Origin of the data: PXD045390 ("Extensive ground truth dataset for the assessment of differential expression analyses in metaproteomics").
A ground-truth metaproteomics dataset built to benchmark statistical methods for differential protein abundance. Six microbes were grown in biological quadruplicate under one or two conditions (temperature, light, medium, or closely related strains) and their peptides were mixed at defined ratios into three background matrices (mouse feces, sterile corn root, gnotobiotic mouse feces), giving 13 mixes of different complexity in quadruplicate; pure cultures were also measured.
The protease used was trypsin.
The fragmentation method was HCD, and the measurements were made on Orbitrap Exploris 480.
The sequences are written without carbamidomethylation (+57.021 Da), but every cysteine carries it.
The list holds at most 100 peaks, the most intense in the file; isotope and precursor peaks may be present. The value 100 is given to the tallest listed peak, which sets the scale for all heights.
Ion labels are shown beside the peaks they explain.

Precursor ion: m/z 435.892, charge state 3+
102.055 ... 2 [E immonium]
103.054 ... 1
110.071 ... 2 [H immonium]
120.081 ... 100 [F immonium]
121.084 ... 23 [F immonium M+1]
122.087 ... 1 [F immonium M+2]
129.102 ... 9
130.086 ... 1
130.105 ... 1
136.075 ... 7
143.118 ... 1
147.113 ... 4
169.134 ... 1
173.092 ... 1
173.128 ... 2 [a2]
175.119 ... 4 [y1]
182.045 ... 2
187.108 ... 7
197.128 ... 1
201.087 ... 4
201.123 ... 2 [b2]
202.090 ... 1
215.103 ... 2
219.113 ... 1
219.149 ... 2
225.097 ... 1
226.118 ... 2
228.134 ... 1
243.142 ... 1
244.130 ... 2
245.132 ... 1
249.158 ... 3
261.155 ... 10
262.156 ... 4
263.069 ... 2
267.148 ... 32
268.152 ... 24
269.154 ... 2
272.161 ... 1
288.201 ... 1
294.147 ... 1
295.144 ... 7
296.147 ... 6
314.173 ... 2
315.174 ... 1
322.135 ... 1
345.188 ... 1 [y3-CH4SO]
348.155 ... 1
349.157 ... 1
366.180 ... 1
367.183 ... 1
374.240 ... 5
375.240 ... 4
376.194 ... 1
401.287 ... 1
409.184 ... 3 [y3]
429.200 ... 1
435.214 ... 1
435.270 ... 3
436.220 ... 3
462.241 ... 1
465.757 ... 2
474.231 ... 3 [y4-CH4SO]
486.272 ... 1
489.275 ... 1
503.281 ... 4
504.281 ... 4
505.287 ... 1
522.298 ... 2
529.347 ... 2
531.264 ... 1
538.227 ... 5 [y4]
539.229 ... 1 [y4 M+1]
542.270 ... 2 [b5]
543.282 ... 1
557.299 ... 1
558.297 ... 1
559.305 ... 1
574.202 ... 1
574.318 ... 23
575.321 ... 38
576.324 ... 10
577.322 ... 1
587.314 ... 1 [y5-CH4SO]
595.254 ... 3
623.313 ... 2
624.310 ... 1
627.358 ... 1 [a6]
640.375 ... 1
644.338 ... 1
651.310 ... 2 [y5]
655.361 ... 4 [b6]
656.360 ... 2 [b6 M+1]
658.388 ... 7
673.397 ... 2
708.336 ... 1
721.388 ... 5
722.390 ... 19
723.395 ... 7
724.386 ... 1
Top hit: ISHFGLLEM[+15.9949]SR, probability 0.98
Mods: oxidation on M9 | Molecular formula: C57H92N16O17S | Calculated monoisotopic mass: 1304.6547 Da | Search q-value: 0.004 | Observed mass: 1304.654 Da | Order not fixed by the main ion series: I1-S2, H3-G5, M9-S10
Likely co-fragmented peptide: FFAELNK/2 at m/z 434.73, with y1 147.11, y2 261.16, b2 295.14, b3 366.18, y3 374.24, y4 503.28, y5 574.32, y6 721.39